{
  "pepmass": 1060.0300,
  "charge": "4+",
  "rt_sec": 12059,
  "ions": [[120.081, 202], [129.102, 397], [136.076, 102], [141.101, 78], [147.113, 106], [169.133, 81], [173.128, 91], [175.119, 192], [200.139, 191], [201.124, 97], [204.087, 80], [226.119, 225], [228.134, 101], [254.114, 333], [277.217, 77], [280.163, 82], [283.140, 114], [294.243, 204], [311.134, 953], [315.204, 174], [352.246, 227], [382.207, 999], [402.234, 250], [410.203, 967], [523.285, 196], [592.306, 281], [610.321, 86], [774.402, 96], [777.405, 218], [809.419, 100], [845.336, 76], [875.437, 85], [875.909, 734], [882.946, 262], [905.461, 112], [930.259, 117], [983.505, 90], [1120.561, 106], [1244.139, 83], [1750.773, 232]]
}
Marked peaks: immonium F 120.081 | y1-H2O 129.102 | y1 147.113 | y2-H2O 200.139 | y2-NH3 201.124 | a3 226.119 | int(AGV) 228.134 | b3 254.114 | a4 283.140 | b4 311.134 | y3 315.204 | a5 382.207 | y4 402.234 | b5 410.203 | b6 523.285 | b7-H2O 592.306 | b7 610.321 | y7 777.405 | y15 2+ 875.909 | y8 905.461 | y10 1120.561 | b25 2+ 1244.139
Proposed peptides:
- (pyro)-QAAGVISLPVGGNKDKENTGVLHAFPPC(cam)EFSQQFLDSPAK, probability 0.90
Modified residues: cyclisation to pyroglutamate on the N-terminus and carbamidomethylation on C28
Molecular formula: C189H290N50O59S
Calculated monoisotopic mass: 4236.0950 Da
Matched intensity: 75%
Cleavages seen: 12 of 39
Source protein: RNA-binding protein 15 (RBM15, Q96T37)
Neutral mass: 4236.091 Da

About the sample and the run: In terms of species, the sample is from Homo sapiens. Sample conditions: material: peripheral blood mononuclear cells; treatment: inflammatory stimulation; extract: nuclear proteins; method: Q Exactive LC-MS/MS. The digest was prepared with trypsin. Fragmentation technique: HCD.